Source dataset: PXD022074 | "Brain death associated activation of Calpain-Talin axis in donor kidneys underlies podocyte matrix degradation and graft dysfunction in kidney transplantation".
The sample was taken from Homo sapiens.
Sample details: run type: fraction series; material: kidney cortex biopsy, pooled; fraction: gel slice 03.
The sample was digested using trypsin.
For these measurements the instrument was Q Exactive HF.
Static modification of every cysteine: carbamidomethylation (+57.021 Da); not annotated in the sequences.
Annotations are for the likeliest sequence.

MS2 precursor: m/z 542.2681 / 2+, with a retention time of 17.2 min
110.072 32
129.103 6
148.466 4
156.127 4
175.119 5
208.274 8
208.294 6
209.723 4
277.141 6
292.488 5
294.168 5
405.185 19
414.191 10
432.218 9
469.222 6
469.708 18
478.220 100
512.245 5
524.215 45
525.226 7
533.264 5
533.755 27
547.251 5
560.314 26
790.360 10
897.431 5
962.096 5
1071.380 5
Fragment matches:
- 560.314: y4
- 790.360: y6 +DD
- 294.168: b2 +HR
- 524.215: b4 +DD
- 405.185: b6++ +ER
- 469.222: b7++ +Q
- 129.103: y1-H2O
- 277.141: b2-NH3
- 533.264: prec-H2O++
- 533.755: prec-NH3++
- 110.072: imm(H)
Shortlist:
* HRDDERQK [probable, 90%]
Chemical formula: C42H70N18O16; Share of listed intensity explained: 48%; Backbone bonds with an ion: 4 of 7; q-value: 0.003; Stretches of unproven order: H1-R2, E5-R6